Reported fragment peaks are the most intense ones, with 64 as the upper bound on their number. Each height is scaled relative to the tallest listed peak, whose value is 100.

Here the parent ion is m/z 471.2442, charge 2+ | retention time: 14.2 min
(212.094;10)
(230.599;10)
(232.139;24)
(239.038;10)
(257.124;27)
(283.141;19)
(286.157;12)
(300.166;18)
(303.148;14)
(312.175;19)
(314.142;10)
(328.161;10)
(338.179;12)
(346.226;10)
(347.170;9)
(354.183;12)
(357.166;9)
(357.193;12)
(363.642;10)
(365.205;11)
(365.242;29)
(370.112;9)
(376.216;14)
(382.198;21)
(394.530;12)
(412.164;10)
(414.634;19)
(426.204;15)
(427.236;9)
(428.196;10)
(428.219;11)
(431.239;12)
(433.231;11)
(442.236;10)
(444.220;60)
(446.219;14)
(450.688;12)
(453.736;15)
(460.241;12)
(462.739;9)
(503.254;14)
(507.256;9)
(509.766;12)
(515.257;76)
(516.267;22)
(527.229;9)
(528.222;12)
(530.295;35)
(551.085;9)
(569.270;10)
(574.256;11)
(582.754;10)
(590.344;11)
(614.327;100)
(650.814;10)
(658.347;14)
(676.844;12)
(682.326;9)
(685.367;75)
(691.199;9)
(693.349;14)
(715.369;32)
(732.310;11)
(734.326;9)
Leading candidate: AGGAAVAPN[Deamidated]GR, probability 0.98
Modified residues: deamidation on N9; Formula: C38H64N14O14; Calculated mass: 940.4726 Da; Error: +1.3 ppm; Cleavages seen: 6 of 10; Protein: UPF0178 protein CCNA_01273 (CCNA_01273, B8H4A1); Residues: 85-95; Organism: Caulobacter vibrioides; Neutral mass: 940.474 Da
Identified fragments: [(232.139, "y2"), (347.170, "y3"), (444.220, "y4"), (515.257, "y5"), (614.327, "y6"), (685.367, "y7"), (257.124, "b4"), (328.161, "b5"), (427.236, "b6"), (300.166, "a5"), (462.739, "prec-NH3++")]

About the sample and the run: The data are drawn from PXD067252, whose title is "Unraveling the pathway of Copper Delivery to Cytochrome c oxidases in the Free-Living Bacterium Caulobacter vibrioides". Taxonomy: Caulobacter vibrioides NA1000. Conditions of this sample: strain: NA1000; material: whole cells. Digest: trypsin. The instrument was timsTOF Pro.